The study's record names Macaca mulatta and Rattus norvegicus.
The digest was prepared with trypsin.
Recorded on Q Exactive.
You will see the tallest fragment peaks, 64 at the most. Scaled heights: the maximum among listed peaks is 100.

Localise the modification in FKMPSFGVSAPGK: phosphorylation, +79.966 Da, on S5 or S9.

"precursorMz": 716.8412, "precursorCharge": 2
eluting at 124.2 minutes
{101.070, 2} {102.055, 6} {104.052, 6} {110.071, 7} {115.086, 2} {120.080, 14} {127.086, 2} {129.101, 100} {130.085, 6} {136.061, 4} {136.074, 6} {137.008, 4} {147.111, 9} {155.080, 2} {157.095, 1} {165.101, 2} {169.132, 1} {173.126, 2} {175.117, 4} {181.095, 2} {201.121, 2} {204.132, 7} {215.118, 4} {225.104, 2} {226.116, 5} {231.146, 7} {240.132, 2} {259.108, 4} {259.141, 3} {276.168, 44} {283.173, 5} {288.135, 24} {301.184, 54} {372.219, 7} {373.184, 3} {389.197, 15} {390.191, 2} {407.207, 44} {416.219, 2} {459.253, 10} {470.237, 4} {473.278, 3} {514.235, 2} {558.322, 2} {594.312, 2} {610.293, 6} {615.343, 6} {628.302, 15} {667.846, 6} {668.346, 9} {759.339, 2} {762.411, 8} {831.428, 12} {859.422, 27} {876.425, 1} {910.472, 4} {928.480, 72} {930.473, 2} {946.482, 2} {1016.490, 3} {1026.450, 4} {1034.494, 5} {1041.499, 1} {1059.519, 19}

On the basis of y5 at 459.253, y7 at 615.343 and y8 at 762.411, the site that fits is S5, not S9. Site: S5. Peptide: FKMPS[Phospho]FGVSAPGK.

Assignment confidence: almost certain, 99%
What each peak is: imm M 104.052; imm F 120.080; internal PG-28 127.086; y1-18 129.101; y1-17 130.085; y1 147.111; internal PG 155.080; internal GV 157.095; y2 204.132; internal APG 226.116; b2-17 259.141; b2 276.168; y3-18 283.173; y3 301.184; y4 372.219; b3-18 389.197; b3 407.207; y9-98^2+ 416.219; y5 459.253; y6 558.322; y12-98^2+ 594.312; y7 615.343; prec-98^2+ 667.846; prec-98^2+ isotope 668.346; y8 762.411; y9-98 831.428; b8-98 876.425; y10-98 928.480; y10 1026.450; b10-98 1034.494; y11-98 1059.519